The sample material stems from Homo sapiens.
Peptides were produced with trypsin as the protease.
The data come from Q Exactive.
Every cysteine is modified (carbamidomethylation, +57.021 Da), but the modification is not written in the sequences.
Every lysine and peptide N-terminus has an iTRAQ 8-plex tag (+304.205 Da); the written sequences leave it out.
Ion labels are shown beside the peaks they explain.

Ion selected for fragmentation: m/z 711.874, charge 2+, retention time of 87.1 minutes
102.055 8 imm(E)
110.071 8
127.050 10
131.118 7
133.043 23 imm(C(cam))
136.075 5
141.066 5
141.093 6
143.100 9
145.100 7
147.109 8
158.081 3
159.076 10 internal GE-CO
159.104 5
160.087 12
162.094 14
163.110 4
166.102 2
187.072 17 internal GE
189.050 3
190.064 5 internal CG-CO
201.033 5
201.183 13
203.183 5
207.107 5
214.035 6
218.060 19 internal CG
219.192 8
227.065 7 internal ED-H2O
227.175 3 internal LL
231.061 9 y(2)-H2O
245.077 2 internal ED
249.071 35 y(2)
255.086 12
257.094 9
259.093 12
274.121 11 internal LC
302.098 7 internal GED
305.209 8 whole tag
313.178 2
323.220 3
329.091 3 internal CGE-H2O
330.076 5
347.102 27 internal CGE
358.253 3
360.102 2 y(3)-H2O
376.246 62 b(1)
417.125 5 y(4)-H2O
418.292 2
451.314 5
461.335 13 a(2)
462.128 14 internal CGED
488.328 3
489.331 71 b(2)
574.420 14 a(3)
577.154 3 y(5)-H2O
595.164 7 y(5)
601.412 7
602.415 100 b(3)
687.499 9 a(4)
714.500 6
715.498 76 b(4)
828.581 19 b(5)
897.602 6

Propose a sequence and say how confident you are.
ALLLLCGEDD
Probability correct: 0.99

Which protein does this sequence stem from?
Annexin A5 (ANXA5, P08758), residues 311 to 320.